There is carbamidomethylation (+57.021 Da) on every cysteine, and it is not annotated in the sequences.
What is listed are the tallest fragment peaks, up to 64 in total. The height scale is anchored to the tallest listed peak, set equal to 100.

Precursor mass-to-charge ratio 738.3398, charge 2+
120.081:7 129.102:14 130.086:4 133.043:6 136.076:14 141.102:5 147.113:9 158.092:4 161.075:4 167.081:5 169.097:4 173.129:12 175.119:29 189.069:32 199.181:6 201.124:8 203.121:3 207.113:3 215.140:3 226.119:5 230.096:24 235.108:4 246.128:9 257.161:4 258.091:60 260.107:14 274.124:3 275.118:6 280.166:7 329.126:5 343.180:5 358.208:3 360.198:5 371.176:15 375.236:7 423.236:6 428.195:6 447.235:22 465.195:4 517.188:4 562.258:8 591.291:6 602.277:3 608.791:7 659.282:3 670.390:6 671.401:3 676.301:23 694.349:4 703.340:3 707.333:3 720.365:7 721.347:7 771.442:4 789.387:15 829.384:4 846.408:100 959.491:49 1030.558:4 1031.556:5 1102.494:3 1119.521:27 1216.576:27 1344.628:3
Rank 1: MGAPCIGINDSGGAR
Confidence: 50%
Runners-up: MGAPCIGLNDSGGAR, probability 50%
I/L variants: identical fragment masses.
Labelled peaks, assuming the first:
y9 846.408
int PC 258.091
y10 959.491
b2 189.069
y1 175.119
y11 1119.521
y12 1216.576
int PC-CO 230.096
y7 676.301
y5 447.235
int PCI 371.176
y8 789.387
b3 260.107
int CI-CO 246.128
y6 562.258
y12(2+) 608.791
imm. C(cam) 133.043
int PCIG 428.195
int AP-CO 141.102
int APC 329.126
int GAP 226.119
y4 360.198
int AP 169.097
y9-NH3 829.384
y1-NH3 158.092
a2 161.075
b5 517.188
int CI 274.124
y14 1344.628
y11-NH3 1102.494

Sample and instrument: Enzymatic digestion was performed using trypsin. MS2 spectra: HCD, acquired on Q Exactive HF.